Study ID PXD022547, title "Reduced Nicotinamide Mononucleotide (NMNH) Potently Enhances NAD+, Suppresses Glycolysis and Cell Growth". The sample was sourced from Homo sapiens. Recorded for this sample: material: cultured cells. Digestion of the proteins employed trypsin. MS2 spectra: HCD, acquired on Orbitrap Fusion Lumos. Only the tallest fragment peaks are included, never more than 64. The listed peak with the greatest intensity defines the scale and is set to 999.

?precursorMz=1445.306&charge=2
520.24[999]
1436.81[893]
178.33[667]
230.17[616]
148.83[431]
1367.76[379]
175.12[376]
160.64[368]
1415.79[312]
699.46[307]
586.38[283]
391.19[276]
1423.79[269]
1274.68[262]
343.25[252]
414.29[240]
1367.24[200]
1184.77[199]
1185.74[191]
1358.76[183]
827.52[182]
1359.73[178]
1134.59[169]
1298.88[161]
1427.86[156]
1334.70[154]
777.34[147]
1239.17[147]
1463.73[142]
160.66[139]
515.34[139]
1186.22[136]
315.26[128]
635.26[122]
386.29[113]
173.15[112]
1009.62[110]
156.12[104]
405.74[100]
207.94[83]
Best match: (tmt)-LATALQK(tmt)LEEAEK(tmt)AADESER 99%
Modifications: a TMT 6/10/11-plex tag on the N-terminus, a TMT 6/10/11-plex tag on K7 and a TMT 6/10/11-plex tag on K13 | Elemental formula: C116[13C]12H216N29[15N]3O42 | Monoisotopic mass: 2888.6064 Da | Share of listed intensity explained: 55% | Bonds covered: 15 of 19 | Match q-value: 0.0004 | Neutral mass: 2888.597 Da | Stretches of unproven order: L8-E9, A11-E12, S18-E19
Fragment matches: 175.12 y1; 230.17 whole tag; 315.26 a1; 343.25 b1; 386.29 a2; 391.19 y3; 414.29 b2; 515.34 b3; 520.24 y4; 586.38 b4; 635.26 y5; 699.46 b5; 777.34 y7; 827.52 b6; 1134.59 y8; 1184.77 b7; 1334.70 y10; 1436.81 precursor-NH3++; 1463.73 y11